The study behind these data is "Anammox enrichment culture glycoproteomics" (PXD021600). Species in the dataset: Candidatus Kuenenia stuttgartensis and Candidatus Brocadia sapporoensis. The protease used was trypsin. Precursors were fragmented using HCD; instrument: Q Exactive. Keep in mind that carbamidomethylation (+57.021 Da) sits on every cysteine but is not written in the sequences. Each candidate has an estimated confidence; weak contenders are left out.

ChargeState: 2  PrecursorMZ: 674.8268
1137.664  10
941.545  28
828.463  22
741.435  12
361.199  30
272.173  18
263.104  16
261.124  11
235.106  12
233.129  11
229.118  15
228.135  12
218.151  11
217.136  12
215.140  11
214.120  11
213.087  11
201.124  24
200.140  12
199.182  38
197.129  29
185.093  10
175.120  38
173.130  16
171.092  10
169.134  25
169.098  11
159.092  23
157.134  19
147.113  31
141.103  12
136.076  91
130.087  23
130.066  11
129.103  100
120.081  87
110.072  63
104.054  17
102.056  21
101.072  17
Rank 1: FDINYSYDIAK (0.90)
PTMs: none
Precursor mass error: +3.2 ppm
Explained intensity: 41%
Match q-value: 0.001
Order not shown by the fragments: F1-D2, I3-I9
Fragment ions: 147.113 = y1, 218.151 = y2, 263.104 = b2, 129.103 = y1-H2O, 130.087 = y1-NH3, 200.140 = y2-H2O, 201.124 = y2-NH3, 235.106 = a2, 120.081 = imm F, 136.076 = imm Y